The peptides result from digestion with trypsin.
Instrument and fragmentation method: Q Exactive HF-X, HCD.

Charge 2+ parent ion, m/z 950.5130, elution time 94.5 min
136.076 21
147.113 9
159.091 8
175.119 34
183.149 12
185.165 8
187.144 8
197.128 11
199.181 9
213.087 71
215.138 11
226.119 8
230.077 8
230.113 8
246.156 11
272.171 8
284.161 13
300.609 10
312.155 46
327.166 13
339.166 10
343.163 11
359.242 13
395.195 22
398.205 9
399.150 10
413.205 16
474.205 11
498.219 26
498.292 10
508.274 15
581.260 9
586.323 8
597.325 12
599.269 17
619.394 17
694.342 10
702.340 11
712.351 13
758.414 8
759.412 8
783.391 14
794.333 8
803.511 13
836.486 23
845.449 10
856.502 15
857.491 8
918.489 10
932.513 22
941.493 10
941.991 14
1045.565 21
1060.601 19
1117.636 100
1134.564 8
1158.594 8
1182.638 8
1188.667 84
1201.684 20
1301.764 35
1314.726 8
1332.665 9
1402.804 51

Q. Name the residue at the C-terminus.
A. Arginine, symbol R.

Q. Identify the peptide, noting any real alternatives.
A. ADPDVTLAGQEAIFILAR (secure, 99%)

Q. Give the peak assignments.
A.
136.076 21 none
147.113 9 none
159.091 8 none
175.119 34 y1+
183.149 12 none
185.165 8 none
187.144 8 TL-CO internal
197.128 11 TL-H2O internal
199.181 9 none
213.087 71 DP internal
215.138 11 TL internal
226.119 8 none
230.077 8 none
230.113 8 none
246.156 11 y2+
272.171 8 none
284.161 13 none
300.609 10 none
312.155 46 PDV internal
327.166 13 none
339.166 10 none
343.163 11 none
359.242 13 y3+
395.195 22 none
398.205 9 none
399.150 10 b4+
413.205 16 PDVT internal
474.205 11 none
498.219 26 b5+
498.292 10 none
508.274 15 none
581.260 9 b6-H2O+
586.323 8 y11-NH3++
597.325 12 PDVTLA internal
599.269 17 b6+
619.394 17 y5+
694.342 10 b7-H2O+
702.340 11 none
712.351 13 b7+
758.414 8 none
759.412 8 none
783.391 14 b8+
794.333 8 none
803.511 13 y7+
836.486 23 none
845.449 10 none
856.502 15 none
857.491 8 y16++
918.489 10 none
932.513 22 none
941.493 10 precursor-H2O++
941.991 14 precursor-NH3++
1045.565 21 none
1060.601 19 y9+
1117.636 100 y10+
1134.564 8 none
1158.594 8 none
1182.638 8 none
1188.667 84 y11+
1201.684 20 none
1301.764 35 y12+
1314.726 8 none
1332.665 9 none
1402.804 51 y13+

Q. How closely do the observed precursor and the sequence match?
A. The m/z calculates to 950.5124, so the error is +0.7 ppm.

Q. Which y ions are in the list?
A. y1, y2, y3, y5, y7, y9, y10, y11, y12, y13 and y16.

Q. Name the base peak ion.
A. m/z 1117.636 is identified as y10+, representing the last 10 residues (GQEAIFILAR), charge 1+.

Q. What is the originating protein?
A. DNA polymerase epsilon subunit 4 (POLE4, Q9NR33), residues 52 to 69.